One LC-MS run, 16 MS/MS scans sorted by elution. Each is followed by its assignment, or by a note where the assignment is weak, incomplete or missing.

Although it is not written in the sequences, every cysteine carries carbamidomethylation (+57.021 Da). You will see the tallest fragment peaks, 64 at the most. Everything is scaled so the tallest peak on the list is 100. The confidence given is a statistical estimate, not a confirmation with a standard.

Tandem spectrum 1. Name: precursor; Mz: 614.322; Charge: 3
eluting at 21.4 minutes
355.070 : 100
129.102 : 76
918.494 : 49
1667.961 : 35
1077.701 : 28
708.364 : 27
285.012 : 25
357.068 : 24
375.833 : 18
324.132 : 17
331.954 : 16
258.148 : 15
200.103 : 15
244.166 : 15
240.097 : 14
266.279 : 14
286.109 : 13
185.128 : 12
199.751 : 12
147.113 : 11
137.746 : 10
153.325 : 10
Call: none found
Neutral mass: 1839.944 Da

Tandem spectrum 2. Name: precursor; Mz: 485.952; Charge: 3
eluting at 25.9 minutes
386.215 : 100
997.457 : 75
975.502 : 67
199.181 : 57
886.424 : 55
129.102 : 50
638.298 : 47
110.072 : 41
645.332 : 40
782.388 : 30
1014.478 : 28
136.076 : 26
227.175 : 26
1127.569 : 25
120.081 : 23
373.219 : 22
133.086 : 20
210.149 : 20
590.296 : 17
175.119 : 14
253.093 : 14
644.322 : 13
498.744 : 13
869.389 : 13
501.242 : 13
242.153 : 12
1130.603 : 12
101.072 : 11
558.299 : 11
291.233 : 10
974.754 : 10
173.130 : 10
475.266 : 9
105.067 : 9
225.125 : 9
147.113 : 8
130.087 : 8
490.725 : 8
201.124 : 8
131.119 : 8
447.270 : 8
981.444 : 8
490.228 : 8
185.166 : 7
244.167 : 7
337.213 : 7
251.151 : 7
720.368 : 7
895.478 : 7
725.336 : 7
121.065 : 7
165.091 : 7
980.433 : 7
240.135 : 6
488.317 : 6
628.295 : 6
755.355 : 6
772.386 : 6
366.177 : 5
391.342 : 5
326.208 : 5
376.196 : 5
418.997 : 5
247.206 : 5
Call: none found
Neutral mass: 1454.834 Da
A peptide near this m/z would explain some peaks: SQKYADGFM(ox)IHSGQPTR (4+, m/z 485.48): y1 175.119, y3 373.219, y5 558.299, y6 645.332, y7 782.388, y8 895.478

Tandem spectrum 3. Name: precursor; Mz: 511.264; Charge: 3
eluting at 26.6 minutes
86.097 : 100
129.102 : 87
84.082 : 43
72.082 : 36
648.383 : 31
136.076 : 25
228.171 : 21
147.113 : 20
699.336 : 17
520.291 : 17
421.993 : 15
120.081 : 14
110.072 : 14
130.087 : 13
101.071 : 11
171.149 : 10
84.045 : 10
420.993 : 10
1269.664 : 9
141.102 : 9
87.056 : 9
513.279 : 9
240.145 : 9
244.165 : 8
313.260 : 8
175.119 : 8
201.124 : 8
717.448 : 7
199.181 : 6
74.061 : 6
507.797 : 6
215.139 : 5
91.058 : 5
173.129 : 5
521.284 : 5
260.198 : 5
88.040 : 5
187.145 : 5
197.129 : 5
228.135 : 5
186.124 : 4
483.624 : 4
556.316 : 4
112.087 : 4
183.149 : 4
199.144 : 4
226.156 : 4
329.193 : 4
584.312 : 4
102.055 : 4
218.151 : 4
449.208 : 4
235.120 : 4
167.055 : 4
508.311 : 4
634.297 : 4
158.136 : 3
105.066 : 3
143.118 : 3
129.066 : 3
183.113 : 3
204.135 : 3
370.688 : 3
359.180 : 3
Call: no confident match
Neutral mass: 1530.770 Da

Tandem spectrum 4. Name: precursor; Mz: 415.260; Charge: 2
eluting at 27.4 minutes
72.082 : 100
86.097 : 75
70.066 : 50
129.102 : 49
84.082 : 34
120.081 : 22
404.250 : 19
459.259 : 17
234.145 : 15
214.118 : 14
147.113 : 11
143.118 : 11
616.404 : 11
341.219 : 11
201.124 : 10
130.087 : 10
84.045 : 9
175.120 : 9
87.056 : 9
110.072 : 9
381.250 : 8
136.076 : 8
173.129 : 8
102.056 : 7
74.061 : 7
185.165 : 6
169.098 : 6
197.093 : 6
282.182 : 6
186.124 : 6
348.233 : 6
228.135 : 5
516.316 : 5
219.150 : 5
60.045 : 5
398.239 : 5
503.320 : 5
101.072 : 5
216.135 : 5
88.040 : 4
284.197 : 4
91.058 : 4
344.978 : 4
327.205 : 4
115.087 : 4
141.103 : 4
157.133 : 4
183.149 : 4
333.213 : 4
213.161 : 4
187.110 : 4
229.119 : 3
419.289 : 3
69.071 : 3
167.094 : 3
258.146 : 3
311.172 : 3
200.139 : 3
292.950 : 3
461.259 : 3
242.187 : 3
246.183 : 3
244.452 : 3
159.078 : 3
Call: VNLVAVSK, probability 0.90
Theoretical neutral mass: 828.5069 Da | Share of listed intensity explained: 61% | Protein: Pyridoxal phosphate homeostasis protein (CAALFM_C107510WA, A0A1D8PE30) | Neutral mass: 828.505 Da | Stretches of unproven order: V1-N2
Assignments:
147.113 → y1
234.145 → y2
333.213 → y3
404.250 → y4
503.320 → y5
616.404 → y6
214.118 → b2
327.205 → b3
129.102 → y1-18
130.087 → y1-17
216.135 → y2-18
197.093 → b2-17
186.124 → a2
169.098 → internal-VS-18
185.165 → internal-LV-28
187.110 → internal-VS
200.139 → internal-NL-28
213.161 → internal-LV
228.135 → internal-NL
258.146 → internal-AVS
284.197 → internal-LVA
398.239 → internal-NLVA
60.045 → Imm-S
72.082 → Imm-V
84.082 → Imm-K-17
86.097 → Imm-L/I
87.056 → Imm-N

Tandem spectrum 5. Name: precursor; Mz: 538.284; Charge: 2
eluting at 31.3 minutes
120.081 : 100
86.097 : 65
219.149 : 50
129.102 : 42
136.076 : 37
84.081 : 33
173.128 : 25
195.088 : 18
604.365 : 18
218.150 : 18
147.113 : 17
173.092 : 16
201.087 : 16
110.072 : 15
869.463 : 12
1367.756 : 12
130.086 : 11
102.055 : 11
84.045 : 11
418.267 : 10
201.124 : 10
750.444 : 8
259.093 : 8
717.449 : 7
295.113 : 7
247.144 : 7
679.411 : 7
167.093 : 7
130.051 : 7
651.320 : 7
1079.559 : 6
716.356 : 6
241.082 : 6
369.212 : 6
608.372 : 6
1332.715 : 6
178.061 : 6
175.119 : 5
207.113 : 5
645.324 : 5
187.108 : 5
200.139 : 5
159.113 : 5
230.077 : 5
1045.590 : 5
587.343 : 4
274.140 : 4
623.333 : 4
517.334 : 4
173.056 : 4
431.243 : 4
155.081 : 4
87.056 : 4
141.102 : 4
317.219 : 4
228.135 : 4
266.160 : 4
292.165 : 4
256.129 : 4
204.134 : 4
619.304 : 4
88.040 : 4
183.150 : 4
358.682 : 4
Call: SINDLDTVAK, probability 0.75
Neutral mass: 1074.553 Da
Assignments:
147.113 → y1
218.150 → y2
317.219 → y3
418.267 → y4
201.124 → b2
129.102 → y1-18
130.086 → y1-17
200.139 → y2-18
173.128 → a2
84.081 → Imm-K-17
86.097 → Imm-L/I
87.056 → Imm-N
88.040 → Imm-D

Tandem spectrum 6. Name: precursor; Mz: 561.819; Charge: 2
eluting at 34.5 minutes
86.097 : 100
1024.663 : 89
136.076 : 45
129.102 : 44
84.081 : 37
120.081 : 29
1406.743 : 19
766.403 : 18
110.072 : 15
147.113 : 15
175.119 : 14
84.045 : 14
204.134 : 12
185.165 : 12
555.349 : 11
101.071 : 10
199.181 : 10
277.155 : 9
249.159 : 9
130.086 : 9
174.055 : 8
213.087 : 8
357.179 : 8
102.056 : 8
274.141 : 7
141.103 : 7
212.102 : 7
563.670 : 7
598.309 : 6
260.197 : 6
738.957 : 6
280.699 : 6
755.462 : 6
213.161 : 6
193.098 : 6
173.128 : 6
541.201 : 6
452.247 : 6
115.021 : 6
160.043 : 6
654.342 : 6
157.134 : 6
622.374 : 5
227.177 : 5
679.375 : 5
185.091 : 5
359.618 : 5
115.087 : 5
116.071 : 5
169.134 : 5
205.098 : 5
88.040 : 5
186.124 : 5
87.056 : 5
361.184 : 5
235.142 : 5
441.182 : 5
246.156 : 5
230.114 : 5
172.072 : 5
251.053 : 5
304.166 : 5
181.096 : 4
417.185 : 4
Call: no confident match
Neutral mass: 1121.623 Da

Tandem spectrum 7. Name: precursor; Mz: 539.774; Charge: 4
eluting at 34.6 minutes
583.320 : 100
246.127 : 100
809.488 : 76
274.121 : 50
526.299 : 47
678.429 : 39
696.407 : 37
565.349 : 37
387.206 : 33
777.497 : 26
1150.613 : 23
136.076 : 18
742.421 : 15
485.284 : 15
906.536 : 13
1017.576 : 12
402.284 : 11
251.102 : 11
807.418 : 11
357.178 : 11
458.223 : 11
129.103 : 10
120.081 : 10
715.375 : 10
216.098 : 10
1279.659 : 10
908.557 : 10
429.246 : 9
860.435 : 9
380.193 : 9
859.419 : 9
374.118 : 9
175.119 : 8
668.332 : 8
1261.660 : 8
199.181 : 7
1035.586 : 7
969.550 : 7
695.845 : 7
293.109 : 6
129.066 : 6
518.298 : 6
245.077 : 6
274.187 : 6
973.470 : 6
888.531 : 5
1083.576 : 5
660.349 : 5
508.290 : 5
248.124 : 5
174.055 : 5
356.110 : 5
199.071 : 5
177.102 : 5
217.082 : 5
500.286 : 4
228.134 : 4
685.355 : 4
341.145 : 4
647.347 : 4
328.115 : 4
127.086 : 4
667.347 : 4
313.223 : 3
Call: unknown
Neutral mass: 2155.067 Da

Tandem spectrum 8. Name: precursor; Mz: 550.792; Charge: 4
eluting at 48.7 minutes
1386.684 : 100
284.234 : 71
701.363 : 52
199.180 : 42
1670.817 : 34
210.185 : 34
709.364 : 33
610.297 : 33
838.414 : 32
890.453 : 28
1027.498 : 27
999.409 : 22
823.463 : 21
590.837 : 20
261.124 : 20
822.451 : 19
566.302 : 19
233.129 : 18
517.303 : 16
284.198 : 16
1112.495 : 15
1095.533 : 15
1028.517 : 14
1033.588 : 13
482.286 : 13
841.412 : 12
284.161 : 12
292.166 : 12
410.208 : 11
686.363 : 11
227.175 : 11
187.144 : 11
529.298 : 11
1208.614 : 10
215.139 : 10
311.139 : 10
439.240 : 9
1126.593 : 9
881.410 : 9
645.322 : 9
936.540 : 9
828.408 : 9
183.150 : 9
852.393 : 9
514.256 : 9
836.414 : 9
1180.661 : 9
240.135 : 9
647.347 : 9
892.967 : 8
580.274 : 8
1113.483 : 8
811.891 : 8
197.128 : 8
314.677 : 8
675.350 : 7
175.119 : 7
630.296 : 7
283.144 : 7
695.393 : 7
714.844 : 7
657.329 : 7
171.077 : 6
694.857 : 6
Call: YKFYVIPYVHDEEELKK, probability 0.90
Theoretical neutral mass: 2199.1252 Da | Share of listed intensity explained: 26% | Protein: Altered inheritance of mitochondria protein 36, mitochondrial (AIM36, Q5ALN1) | Neutral mass: 2199.139 Da | Stretches of unproven order: Y1-K2, Y4-V5, D11-K17
Assignments:
890.453 → y7
1027.498 → y8
514.256 → y8(2+)
1126.593 → y9
645.322 → y10(2+)
1386.684 → y11
292.166 → b2
439.240 → b3
701.363 → b5
647.347 → b10-17(2+)
410.208 → internal-FYV

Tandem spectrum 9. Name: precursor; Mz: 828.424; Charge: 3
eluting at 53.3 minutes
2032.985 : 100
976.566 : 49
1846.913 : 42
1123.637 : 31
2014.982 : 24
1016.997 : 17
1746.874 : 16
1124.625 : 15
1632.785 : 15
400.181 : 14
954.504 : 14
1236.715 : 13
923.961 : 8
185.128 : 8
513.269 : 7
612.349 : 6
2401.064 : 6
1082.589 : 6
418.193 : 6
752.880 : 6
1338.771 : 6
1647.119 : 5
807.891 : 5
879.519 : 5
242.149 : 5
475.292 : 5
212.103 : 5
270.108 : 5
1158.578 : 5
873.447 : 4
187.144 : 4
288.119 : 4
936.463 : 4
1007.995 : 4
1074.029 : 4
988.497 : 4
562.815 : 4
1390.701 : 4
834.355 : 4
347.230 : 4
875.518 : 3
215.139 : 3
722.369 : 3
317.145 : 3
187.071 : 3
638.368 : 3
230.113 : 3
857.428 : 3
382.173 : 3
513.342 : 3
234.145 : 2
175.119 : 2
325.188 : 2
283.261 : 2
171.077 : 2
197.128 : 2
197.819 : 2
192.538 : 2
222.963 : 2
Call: STQIPPITRINNINSGGSGGNGNSK, probability 0.35
Neutral mass: 2482.250 Da
Assignments:
234.145 → y2
834.355 → y10
1746.874 → y18
317.145 → b3
954.504 → b19(2+)
171.077 → b2-18
976.566 → b9-18
Likely co-fragmented peptide: STQTIFPLQNVHIR (2+, m/z 827.46): y1 175.119, b4 418.193, y7 879.519, y9 1123.637, y10 1236.715

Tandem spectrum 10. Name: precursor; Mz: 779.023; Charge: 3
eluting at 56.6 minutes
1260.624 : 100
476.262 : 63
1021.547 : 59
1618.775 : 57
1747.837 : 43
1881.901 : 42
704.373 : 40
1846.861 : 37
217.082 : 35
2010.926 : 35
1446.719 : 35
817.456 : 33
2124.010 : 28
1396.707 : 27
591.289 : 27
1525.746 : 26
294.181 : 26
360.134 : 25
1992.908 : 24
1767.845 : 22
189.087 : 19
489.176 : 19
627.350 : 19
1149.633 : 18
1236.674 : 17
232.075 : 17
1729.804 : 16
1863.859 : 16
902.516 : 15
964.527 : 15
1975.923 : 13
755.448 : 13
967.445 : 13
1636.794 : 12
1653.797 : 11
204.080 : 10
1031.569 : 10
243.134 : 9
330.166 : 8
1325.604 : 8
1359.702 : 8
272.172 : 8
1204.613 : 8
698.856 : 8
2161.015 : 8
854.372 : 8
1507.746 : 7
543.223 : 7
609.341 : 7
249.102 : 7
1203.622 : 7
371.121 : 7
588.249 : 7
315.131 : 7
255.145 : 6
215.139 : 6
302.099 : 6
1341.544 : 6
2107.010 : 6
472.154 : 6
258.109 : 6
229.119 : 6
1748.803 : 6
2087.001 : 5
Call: unknown
Neutral mass: 2334.047 Da

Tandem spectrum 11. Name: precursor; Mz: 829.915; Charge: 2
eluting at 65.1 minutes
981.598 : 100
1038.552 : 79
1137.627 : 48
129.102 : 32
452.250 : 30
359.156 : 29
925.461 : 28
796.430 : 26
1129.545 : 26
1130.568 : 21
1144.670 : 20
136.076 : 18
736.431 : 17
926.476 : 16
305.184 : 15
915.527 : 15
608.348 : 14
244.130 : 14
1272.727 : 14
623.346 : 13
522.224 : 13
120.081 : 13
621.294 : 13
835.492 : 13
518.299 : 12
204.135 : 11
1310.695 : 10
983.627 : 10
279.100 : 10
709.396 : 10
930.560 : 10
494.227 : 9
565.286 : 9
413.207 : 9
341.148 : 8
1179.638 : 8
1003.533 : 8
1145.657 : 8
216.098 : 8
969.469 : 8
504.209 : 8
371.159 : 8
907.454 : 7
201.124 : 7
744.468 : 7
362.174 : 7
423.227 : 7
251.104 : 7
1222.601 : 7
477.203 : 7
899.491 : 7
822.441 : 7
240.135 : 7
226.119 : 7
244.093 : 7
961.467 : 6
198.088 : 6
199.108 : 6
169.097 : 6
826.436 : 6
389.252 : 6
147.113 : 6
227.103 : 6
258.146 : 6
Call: unknown
Neutral mass: 1657.815 Da

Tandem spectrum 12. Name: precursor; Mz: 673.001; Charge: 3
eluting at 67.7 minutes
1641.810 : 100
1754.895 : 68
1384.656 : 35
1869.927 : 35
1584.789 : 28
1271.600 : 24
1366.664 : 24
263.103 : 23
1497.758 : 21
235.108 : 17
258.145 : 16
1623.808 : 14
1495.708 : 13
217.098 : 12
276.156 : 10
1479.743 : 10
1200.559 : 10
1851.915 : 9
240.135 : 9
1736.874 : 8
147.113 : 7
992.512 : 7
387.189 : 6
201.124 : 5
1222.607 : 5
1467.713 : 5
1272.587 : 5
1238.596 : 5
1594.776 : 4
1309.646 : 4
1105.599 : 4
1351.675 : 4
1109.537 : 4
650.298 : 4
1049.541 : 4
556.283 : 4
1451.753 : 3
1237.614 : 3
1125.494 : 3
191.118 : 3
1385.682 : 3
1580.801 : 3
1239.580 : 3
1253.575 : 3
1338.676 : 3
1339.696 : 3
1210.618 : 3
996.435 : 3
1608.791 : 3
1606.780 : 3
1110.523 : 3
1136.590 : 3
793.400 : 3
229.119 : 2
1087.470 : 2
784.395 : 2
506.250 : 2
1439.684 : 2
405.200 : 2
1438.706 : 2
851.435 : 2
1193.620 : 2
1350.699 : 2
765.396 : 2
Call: no confident match
Neutral mass: 2015.981 Da

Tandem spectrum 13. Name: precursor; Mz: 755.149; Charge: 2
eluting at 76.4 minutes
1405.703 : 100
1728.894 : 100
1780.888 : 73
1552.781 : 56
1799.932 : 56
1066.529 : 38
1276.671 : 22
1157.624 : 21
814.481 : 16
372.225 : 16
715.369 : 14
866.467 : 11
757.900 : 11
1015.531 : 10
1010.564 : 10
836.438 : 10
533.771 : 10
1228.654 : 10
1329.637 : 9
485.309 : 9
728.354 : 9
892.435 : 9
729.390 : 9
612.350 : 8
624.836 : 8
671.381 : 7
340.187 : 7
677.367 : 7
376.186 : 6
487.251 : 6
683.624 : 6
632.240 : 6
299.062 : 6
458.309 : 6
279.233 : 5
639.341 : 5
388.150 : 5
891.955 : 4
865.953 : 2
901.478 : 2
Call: no confident match
Neutral mass: 1508.283 Da

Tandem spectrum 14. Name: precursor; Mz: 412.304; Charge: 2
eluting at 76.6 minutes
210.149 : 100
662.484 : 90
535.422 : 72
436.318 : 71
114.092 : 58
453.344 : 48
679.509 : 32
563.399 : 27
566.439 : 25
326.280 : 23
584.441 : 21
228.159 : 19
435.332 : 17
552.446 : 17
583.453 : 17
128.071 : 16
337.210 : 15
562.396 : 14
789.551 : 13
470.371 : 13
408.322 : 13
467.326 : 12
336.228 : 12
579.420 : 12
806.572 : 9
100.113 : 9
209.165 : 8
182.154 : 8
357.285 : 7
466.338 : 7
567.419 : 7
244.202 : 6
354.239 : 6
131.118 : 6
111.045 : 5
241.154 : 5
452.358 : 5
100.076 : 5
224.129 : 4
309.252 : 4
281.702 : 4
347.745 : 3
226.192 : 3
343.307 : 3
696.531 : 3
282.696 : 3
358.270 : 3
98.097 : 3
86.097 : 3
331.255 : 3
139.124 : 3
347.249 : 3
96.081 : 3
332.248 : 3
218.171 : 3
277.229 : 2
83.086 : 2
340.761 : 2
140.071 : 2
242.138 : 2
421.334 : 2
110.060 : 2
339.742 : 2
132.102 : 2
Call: no confident match
Neutral mass: 822.593 Da

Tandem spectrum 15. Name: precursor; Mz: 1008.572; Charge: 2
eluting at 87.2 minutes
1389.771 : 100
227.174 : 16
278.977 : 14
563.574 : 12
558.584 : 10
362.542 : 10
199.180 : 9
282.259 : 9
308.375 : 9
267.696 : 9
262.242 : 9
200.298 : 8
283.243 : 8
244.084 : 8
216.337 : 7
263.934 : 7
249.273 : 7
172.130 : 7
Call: LILAESPFSTQSILDLIR, probability 0.60
Neutral mass: 2015.129 Da
Assignments:
1389.771 → y12
227.174 → b2
199.180 → a2

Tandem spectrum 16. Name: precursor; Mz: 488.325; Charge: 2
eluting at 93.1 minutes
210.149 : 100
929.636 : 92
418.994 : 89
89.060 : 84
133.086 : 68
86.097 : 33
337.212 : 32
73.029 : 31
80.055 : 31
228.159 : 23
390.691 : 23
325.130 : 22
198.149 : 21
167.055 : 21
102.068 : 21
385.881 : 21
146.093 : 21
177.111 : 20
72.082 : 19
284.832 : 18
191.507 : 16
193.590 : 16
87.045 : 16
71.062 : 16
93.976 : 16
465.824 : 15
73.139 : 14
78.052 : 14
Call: unassigned
Neutral mass: 974.635 Da

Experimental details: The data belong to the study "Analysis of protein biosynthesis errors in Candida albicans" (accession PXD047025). Species sampled: Candida albicans. Proteins were cut into peptides with trypsin. MS used: Q Exactive.